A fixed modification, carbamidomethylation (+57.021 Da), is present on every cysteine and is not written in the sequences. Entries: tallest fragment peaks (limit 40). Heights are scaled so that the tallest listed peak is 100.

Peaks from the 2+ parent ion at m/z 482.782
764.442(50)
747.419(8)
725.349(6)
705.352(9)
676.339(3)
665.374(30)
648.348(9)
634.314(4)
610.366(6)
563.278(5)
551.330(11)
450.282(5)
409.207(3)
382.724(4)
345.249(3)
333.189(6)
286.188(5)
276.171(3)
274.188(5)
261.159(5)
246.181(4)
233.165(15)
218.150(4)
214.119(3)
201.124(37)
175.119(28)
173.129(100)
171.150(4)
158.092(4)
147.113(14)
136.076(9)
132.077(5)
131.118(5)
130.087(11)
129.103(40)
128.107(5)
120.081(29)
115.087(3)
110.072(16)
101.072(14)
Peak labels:
a2: 173.129
y6: 764.442
b2: 201.124
y5: 665.374
imm F: 120.081
y1: 175.119
y4: 551.330
y5-NH3: 648.348
y6-NH3: 747.419
y5++: 333.189
y3: 450.282
y2-NH3: 286.188
y6++: 382.724
y1-NH3: 158.092
y4++: 276.171
internal VN: 214.119
Ranked matches:
* TVVNTFKR | 0.99
Monoisotopic mass: 963.5502 Da | Protein match: Coatomer subunit alpha (NCU10066, Q7S028) | Protein positions: 292-299 | Taxon: Neurospora crassa | Measured neutral mass: 963.549 Da | Stretches of unproven order: T1-V2, F6-K7

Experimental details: Source organism: Neurospora crassa. Experimental condition: strain: FGSC 2489; genotype: wild type; medium: Vogel's salts, pre-grown on 2% sucrose; treatment: D-galacturonic acid + L-rhamnose; dose: 1 mM each; time: 2 minute. The proteins underwent trypsin digestion. The mass spectrometer used for acquisition was Q Exactive.